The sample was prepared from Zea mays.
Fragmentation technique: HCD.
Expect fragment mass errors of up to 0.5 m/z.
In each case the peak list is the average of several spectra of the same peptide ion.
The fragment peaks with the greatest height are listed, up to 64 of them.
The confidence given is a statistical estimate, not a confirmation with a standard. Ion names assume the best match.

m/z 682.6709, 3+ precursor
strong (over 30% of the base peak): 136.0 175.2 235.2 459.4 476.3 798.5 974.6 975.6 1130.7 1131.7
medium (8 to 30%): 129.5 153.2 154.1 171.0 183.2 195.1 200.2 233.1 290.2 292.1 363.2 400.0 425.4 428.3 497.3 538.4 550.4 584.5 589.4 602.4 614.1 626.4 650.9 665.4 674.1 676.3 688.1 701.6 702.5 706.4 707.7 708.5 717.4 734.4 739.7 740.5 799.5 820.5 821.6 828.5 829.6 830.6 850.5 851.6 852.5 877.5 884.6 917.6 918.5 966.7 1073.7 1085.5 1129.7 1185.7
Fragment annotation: 136.0 = Y immonium | 175.2 = y1 | 195.1 = b2 | 292.1 = b3 | 400.0 = y6(2+) | 425.4 = y3 | 459.4 = b8(2+) | 538.4 = y4 | 614.1 = y10(2+) | 701.6 = y5 | 798.5 = y6 | 799.5 = y6 iso1 | 820.5 = b7 | 821.6 = b7 iso1 | 917.6 = b8 or y15-H2O(2+) | 1085.5 = b10 | 1129.7 = y9
Matches:
1. GHPHFDEPPAYPYLHIR [0.99]
Bond coverage: 10 of 16